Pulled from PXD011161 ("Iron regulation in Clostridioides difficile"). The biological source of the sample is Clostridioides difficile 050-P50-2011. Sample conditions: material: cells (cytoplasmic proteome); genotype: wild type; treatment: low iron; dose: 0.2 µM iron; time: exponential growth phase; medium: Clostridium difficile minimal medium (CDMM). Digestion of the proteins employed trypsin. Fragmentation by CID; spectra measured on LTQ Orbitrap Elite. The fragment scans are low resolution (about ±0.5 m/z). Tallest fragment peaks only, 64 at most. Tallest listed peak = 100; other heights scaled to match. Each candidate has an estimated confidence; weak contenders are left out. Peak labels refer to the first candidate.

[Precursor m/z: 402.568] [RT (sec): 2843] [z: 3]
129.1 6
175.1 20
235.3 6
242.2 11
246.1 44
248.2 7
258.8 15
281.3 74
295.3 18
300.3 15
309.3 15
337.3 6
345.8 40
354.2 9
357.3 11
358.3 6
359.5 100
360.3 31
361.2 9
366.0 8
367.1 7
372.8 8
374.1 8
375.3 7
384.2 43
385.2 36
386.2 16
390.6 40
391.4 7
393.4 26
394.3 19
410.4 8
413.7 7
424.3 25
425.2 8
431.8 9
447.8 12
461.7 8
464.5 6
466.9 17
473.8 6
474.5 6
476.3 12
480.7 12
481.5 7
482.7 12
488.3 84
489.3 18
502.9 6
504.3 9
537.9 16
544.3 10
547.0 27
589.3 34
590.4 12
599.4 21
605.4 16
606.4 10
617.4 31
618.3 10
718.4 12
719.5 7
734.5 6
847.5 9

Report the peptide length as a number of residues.
A total of 10 residues.

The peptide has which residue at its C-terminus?
R, arginine.

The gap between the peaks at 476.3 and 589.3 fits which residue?
The interval measures 113.0 and matches leucine or isoleucine (L/I), residue mass 113.1.

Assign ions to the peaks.
175.1 is y1 | 242.2 is b2 | 246.1 is y2 | 295.3 is b3-H2O or b5++ | 300.3 is y5-H2O++ | 309.3 is y5++ | 366.0 is y6++ | 424.3 is b7++ | 473.8 is y8-H2O++ | 476.3 is b4 | 480.7 is b8++ | 482.7 is y8++ | 488.3 is y4 | 489.3 is y4 M+1 | 537.9 is y9-H2O++ | 547.0 is y9++ | 589.3 is b5 | 590.4 is b5 M+1 | 617.4 is y5 | 618.3 is y5 M+1 | 718.4 is b6 | 719.5 is b6 M+1 | 847.5 is b7

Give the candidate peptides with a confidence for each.
IKAYIEELAR, probability 99%

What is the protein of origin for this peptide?
Fibronectin type III domain protein (NCTC13307_04848, A0A381KP94), residues 1055 to 1064.